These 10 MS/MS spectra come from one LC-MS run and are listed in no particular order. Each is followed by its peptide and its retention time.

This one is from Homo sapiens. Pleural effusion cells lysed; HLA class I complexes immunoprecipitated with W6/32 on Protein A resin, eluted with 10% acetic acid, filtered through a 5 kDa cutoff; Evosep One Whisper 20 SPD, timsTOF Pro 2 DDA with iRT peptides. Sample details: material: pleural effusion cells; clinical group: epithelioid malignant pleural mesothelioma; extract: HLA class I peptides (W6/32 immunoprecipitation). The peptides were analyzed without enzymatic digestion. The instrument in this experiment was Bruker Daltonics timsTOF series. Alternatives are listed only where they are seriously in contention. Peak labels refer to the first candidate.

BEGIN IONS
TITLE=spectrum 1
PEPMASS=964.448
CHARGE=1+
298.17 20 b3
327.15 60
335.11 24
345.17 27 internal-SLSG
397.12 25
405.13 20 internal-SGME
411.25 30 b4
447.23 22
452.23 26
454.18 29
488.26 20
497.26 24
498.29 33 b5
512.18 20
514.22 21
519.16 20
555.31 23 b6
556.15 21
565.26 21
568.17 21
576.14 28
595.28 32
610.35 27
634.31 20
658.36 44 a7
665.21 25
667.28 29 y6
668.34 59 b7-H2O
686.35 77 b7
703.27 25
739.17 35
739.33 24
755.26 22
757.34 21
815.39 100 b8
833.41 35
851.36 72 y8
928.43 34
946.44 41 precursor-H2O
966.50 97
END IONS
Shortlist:
- LPSLSGMEM (prob. 0.99)
RT: 42.7 min

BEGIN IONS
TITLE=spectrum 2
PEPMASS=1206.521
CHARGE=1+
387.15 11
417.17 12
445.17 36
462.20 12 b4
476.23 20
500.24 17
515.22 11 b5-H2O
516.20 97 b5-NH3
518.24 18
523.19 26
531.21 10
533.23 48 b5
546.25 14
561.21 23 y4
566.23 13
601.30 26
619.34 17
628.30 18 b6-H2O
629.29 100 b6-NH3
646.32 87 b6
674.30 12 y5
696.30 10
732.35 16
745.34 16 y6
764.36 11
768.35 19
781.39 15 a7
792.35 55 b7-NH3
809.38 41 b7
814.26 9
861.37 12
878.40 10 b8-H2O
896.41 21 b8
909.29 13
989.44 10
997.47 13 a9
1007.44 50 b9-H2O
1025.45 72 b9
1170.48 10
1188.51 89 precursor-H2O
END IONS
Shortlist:
- QEGFAIYSEY (prob. 0.99)
RT: 37.3 min

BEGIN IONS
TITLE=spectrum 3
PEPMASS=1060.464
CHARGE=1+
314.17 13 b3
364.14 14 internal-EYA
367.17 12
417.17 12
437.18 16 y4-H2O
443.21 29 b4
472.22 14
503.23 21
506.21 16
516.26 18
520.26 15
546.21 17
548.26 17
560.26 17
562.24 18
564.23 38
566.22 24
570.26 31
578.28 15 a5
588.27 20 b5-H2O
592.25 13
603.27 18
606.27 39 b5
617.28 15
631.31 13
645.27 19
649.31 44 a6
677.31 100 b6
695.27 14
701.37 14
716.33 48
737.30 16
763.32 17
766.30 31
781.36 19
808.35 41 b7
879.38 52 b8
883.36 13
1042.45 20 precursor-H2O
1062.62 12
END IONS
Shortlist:
- AEIEYAMAY (prob. 0.99)
RT: 32.4 min

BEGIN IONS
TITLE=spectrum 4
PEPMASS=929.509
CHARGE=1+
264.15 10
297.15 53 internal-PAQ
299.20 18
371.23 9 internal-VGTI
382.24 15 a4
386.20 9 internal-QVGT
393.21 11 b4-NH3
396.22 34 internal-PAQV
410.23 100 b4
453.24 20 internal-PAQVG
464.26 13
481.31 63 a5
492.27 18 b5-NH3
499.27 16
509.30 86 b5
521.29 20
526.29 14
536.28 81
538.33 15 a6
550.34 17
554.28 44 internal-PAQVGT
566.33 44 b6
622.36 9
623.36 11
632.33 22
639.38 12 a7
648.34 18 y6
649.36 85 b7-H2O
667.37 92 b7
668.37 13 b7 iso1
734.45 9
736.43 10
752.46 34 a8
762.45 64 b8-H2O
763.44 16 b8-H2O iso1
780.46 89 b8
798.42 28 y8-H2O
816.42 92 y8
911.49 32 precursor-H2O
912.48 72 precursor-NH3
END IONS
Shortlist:
- LPAQVGTIM (prob. 0.99)
RT: 34.5 min

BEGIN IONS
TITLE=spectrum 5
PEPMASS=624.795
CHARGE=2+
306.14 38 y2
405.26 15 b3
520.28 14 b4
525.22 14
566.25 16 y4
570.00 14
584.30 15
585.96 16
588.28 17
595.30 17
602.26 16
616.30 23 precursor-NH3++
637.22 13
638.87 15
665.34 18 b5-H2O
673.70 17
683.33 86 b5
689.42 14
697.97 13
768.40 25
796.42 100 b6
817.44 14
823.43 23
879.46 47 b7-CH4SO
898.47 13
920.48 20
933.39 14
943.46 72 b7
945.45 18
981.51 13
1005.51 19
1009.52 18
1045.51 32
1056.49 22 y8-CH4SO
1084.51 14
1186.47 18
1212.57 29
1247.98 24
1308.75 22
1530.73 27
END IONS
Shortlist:
- KYIDYLM(+15.99)TW (prob. 0.99)
RT: 41.0 min

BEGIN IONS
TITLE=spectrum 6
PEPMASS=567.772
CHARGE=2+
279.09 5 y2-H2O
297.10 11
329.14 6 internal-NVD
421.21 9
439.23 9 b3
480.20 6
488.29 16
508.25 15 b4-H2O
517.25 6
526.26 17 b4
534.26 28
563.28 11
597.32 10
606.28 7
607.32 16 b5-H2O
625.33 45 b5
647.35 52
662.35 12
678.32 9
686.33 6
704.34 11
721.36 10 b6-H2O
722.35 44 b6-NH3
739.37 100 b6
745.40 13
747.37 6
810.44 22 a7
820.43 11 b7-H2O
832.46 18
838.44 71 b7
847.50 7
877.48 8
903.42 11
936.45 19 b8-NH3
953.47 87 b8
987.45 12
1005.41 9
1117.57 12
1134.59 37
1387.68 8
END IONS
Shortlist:
- KFYSVNVDY (prob. 0.99)
RT: 26.0 min

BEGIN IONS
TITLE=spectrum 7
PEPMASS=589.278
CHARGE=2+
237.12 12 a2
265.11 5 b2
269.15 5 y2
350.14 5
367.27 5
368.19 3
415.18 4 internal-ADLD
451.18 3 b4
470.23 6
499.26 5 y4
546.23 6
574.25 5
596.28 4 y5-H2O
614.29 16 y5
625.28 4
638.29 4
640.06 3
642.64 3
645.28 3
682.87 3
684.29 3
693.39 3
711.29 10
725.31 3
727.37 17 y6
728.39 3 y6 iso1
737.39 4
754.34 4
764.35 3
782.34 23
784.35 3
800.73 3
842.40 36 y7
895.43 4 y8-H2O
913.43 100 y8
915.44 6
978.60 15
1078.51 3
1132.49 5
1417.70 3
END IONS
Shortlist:
- TYADLDMVHL (prob. 0.99)
RT: 42.1 min

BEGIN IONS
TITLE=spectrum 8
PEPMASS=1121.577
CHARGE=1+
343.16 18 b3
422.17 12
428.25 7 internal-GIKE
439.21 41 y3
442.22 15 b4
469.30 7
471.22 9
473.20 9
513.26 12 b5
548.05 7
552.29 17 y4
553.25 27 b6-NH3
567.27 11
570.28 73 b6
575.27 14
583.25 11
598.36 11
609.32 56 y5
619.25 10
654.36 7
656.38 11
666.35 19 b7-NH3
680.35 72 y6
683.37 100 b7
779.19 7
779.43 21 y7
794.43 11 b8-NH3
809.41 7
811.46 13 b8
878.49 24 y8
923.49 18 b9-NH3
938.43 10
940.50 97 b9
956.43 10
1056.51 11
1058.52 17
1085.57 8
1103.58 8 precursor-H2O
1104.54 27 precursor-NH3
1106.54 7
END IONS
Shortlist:
- NEVVAGIKEY (prob. 0.99)
RT: 19.5 min

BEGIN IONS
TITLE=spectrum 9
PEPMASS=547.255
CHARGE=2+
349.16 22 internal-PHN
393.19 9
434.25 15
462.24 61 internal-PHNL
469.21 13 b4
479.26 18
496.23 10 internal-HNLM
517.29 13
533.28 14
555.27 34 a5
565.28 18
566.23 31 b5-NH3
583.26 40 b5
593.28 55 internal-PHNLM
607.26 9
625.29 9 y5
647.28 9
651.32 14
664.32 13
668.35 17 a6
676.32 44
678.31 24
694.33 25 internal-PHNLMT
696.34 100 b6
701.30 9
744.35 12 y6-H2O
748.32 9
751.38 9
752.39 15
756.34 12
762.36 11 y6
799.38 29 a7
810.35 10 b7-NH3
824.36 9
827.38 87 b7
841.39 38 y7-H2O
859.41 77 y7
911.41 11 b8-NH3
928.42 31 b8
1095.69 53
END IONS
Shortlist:
- AYPHNLMTF (prob. 0.99)
RT: 34.1 min

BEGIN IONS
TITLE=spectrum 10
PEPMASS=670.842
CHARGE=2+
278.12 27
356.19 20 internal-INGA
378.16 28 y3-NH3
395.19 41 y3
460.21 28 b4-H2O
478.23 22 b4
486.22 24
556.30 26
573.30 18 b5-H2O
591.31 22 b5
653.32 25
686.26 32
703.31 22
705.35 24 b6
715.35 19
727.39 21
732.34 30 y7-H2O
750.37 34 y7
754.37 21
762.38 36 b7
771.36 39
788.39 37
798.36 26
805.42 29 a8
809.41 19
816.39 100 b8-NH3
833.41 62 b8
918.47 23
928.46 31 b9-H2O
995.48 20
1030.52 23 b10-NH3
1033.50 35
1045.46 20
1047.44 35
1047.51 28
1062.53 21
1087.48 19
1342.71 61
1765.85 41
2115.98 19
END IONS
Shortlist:
- IYNSINGAITQF (prob. 0.99)
RT: 42.3 min